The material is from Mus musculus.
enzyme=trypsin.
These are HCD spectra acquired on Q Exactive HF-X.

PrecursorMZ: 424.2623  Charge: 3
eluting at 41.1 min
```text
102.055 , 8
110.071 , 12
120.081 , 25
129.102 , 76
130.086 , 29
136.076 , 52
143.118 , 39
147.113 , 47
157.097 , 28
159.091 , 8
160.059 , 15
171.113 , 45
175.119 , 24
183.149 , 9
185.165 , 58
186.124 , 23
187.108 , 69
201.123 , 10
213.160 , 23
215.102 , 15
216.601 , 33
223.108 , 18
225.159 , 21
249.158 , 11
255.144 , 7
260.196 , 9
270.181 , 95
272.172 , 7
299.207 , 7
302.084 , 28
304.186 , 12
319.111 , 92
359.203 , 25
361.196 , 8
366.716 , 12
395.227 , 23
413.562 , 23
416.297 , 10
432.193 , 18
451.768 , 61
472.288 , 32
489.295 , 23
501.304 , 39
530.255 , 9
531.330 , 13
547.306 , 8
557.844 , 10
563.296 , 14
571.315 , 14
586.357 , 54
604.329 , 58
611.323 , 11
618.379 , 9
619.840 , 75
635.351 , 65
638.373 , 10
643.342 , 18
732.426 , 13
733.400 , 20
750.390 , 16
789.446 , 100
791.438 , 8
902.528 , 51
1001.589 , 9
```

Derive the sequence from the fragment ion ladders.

The neutral mass of the precursor (m/z 424.2623, 3+) is 1269.765 Da.

Series: y; read from: C-terminus; start: water plus a proton (19.018):
y1 147.113: +128.095 = K
y2 260.196: +113.083 = L/I
y(n) 547.306: +287.110 = a gap consistent with T + W
y(n) 604.329: +57.023 = G
y(n) 732.426: +128.097 = K
y(n) 789.446: +57.020 = G
y(n) 902.528: +113.082 = L/I
y(n) 1001.589: +99.061 = V
Gap from the last y ion to MH+: 269.18 = a gap consistent with L/I + R

b ladder, read from the N-terminal end, beginning with a proton (1.007):
b(n) 157.097: +156.090 = a gap consistent with R, or G + V
b(n) 270.181: +113.084 = L/I

The steps fix (156.090 Da)LVLGKG(287.110 Da)LK, where a mass stands for residues that they leave open. Each L may be isoleucine.

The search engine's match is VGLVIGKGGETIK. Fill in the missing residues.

- VG: calculated 156.090, observed 156.090
- GET: calculated 287.112, observed 287.110
The peptide's calculated mass is 1269.766 Da.

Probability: 0.99
Peak identities:
102.06: immonium E
129.10: a2
130.09: y1-NH3
147.11: y1
157.10: b2
260.20: y2
270.18: b3
299.21: IGK internal
366.72: y7²⁺
395.23: y8²⁺
451.77: y9²⁺
501.30: y10²⁺
547.31: y5
557.84: y11²⁺
586.36: y12²⁺
604.33: y6
732.43: y7
789.45: y8
902.53: y9
1001.59: y10